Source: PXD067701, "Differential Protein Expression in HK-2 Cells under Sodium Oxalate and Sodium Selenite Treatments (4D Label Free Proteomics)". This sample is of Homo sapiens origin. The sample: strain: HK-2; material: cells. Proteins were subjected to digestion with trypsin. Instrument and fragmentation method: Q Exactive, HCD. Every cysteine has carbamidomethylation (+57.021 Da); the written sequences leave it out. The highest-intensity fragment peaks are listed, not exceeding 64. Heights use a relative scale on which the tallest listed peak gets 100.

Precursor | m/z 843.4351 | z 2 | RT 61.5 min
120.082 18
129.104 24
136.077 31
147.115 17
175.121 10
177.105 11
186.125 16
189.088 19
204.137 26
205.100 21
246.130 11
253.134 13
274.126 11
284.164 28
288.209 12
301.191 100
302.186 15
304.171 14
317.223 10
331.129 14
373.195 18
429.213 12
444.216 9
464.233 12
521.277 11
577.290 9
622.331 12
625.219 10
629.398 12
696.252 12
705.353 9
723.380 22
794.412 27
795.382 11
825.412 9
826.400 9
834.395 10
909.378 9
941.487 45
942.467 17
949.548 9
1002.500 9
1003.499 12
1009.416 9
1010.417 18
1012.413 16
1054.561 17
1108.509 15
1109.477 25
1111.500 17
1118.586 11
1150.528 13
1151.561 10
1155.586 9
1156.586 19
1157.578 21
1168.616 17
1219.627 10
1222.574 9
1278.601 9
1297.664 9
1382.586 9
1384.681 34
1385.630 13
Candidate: STISENLFATTGYPGK (0.99)
Chemical formula: C75H116N18O26
Precursor error: +14.7 ppm
Intensity explained: 49%
Backbone bonds with an ion: 13 of 15
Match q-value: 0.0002
Organism: Homo sapiens
Peak assignments:
120.082 18 imm F
129.104 24 y1-H2O+
136.077 31 imm Y
147.115 17 y1+
175.121 10 ?
177.105 11 ?
186.125 16 y2-H2O+
189.088 19 b2+
204.137 26 y2+
205.100 21 ?
246.130 11 ?
253.134 13 ?
274.126 11 ?
284.164 28 b3-H2O+
288.209 12 ?
301.191 100 y3+
302.186 15 ?
304.171 14 ?
317.223 10 ?
331.129 14 internal SEN
373.195 18 ?
429.213 12 ?
444.216 9 internal ISEN
464.233 12 ?
521.277 11 y5+
577.290 9 ?
622.331 12 y6+
625.219 10 ?
629.398 12 ?
696.252 12 ?
705.353 9 y7-H2O+
723.380 22 y7+
794.412 27 y8+
795.382 11 ?
825.412 9 ?
826.400 9 ?
834.395 10 ?
909.378 9 ?
941.487 45 y9+
942.467 17 ?
949.548 9 ?
1002.500 9 ?
1003.499 12 ?
1009.416 9 ?
1010.417 18 ?
1012.413 16 ?
1054.561 17 y10+
1108.509 15 ?
1109.477 25 ?
1111.500 17 ?
1118.586 11 ?
1150.528 13 ?
1151.561 10 y11-NH3+
1155.586 9 ?
1156.586 19 ?
1157.578 21 ?
1168.616 17 y11+
1219.627 10 ?
1222.574 9 ?
1278.601 9 ?
1297.664 9 y12+
1382.586 9 ?
1384.681 34 y13+
1385.630 13 ?